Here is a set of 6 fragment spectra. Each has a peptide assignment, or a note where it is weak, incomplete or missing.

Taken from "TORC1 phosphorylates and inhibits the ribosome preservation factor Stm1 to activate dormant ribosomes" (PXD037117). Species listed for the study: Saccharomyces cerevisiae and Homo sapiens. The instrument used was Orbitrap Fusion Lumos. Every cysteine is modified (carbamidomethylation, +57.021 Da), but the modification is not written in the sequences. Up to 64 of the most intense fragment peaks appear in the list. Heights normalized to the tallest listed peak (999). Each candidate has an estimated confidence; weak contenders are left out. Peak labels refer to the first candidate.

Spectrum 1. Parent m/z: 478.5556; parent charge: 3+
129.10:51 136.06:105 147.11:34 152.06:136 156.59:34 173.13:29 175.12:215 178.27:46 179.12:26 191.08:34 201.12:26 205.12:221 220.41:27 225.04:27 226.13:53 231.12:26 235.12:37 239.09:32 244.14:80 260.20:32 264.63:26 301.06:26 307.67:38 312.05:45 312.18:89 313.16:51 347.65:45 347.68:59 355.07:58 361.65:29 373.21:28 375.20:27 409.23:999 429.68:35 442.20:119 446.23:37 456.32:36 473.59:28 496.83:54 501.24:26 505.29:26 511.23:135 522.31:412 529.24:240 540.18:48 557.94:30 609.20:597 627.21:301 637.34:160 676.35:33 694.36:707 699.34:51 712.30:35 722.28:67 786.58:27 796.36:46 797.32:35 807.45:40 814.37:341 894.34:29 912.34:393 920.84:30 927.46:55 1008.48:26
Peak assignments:
| m/z | ion |
|---|---|
| 156.59 | y2^2 |
| 173.13 | internal-SI-CO |
| 175.12 | y1 |
| 201.12 | internal-SI |
| 205.12 | y3^2 |
| 226.13 | b2-H2O |
| 235.12 | internal-PH |
| 244.14 | b2 |
| 312.18 | y2 |
| 313.16 | b3-H3PO4 |
| 347.68 | y6^2 |
| 361.65 | b6-H2O^2 |
| 409.23 | y3 |
| 442.20 | b4-H3PO4 |
| 505.29 | y4-NH3 |
| 522.31 | y4 |
| 529.24 | b5-H3PO4 |
| 540.18 | b4 |
| 609.20 | b5-H2O |
| 627.21 | b5 |
| 637.34 | y5 |
| 676.35 | y6-H2O |
| 694.36 | y6 |
| 699.34 | b7-H3PO4 |
| 722.28 | b6-H2O |
| 797.32 | b7 |
| 807.45 | y7 |
| 814.37 | b8-H3PO4 |
| 894.34 | b8-H2O |
| 912.34 | b8 |
| 927.46 | b9-H3PO4 |
Peptide matches: {"RSS[Phospho]ESIGDLPHR": 0.75, "RS[Phospho]SESIGDLPHR": 0.20}
Too few site-determining ions to place the modification firmly.
Precursor neutral mass: 1432.645 Da

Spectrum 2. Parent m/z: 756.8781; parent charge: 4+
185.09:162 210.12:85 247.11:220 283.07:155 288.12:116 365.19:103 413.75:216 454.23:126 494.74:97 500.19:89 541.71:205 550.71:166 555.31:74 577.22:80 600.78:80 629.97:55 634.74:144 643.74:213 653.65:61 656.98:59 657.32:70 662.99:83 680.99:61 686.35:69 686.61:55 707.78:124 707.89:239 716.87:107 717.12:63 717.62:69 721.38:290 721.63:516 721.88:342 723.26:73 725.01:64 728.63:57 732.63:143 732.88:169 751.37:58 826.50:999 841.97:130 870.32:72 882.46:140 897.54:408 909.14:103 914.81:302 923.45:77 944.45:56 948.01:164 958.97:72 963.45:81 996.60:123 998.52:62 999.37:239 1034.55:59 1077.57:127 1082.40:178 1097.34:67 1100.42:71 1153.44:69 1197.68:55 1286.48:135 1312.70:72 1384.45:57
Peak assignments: no assignments
Peptide matches: unknown
Precursor neutral mass: 3023.483 Da

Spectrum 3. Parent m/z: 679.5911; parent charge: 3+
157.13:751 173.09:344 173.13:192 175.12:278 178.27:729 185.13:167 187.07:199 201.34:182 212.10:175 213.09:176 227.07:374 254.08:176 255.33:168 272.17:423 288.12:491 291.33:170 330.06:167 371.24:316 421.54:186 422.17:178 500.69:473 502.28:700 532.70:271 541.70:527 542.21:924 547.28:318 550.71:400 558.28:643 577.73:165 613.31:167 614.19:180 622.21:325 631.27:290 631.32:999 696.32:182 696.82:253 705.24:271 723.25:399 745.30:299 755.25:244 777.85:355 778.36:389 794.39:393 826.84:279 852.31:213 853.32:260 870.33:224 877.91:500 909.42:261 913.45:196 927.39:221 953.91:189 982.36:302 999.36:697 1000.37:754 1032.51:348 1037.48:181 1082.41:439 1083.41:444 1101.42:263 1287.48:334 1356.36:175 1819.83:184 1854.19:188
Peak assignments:
| m/z | ion |
|---|---|
| 175.12 | y1 |
| 272.17 | y2 |
| 371.24 | y3 |
| 502.28 | y4 |
| 613.31 | y5-H2O |
| 631.32 | y5 |
| 794.39 | y6 |
| 909.42 | y7 |
| 1037.48 | y8 |
Peptide matches: {"GSS[Phospho]WDEEEQDYEMVPR": 0.55, "GS[Phospho]SWDEEEQDYEMVPR": 0.45}
Too few site-determining ions to place the modification firmly.
Precursor neutral mass: 2035.751 Da

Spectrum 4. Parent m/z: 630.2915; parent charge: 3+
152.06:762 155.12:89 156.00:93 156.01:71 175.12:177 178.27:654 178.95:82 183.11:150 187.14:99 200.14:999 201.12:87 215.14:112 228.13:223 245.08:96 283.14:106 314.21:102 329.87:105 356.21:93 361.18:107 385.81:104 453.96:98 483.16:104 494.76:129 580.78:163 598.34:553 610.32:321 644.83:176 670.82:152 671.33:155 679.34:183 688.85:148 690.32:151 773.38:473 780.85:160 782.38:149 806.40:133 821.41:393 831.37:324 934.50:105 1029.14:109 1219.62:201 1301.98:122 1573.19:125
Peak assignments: no assignments
Peptide matches: no reliable match
Precursor neutral mass: 1887.853 Da

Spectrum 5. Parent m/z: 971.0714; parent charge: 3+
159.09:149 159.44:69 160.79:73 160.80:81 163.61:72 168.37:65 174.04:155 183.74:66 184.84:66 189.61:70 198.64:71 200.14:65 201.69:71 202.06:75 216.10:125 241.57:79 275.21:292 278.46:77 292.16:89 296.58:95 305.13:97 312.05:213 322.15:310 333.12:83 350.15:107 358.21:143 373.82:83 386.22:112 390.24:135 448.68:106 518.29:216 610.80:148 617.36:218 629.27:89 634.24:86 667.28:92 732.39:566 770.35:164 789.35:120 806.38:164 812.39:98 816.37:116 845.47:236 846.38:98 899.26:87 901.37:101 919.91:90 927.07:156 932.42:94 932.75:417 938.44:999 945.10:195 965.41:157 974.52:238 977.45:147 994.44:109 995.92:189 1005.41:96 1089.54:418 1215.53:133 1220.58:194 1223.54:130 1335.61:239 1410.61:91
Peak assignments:
| m/z | ion |
|---|---|
| 159.09 | imm W |
| 275.21 | y2 |
| 292.16 | internal-YK |
| 322.15 | a2 |
| 350.15 | b2 |
| 390.24 | y3 |
| 518.29 | y4 |
| 610.80 | y10^2 |
| 617.36 | y5 |
| 732.39 | y6 |
| 789.35 | b6-NH3 |
| 806.38 | b6 |
| 845.47 | y7 |
| 846.38 | b7-NH3 |
| 974.52 | y8 |
| 977.45 | b8 |
| 1089.54 | y9 |
| 1220.58 | y10 |
| 1335.61 | y11 |
Peptide matches: {"WYKDNVGNSS[Phospho]DTEDMDEIDVQDKK": 0.45, "WYKDNVGNS[Phospho]SDTEDMDEIDVQDKK": 0.40, "WYKDNVGNSSDT[Phospho]EDMDEIDVQDKK": 0.10}
Too few site-determining ions to place the modification firmly.
Precursor neutral mass: 2910.192 Da

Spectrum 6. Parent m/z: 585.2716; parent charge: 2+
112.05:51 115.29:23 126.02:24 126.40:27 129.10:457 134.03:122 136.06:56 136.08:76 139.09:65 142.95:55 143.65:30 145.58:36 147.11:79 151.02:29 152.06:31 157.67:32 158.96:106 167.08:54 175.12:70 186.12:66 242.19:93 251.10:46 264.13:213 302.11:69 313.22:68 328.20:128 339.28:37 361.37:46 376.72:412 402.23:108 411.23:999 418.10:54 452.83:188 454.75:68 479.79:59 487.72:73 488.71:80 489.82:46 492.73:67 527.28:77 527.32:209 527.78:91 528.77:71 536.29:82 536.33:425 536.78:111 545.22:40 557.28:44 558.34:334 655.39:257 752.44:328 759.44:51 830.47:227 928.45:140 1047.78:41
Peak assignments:
| m/z | ion |
|---|---|
| 136.08 | imm Y |
| 175.12 | y1 |
| 251.10 | b2 |
| 328.20 | y6^2 |
| 376.72 | y7^2 |
| 411.23 | y8-H3PO4^2 |
| 418.10 | b3 |
| 454.75 | y9-H3PO4^2 |
| 536.29 | precursor-H3PO4^2 |
| 558.34 | y5 |
| 655.39 | y6 |
| 752.44 | y7 |
Peptide matches: {"YSS[Phospho]PPPASKR": 0.99}
Precursor neutral mass: 1168.529 Da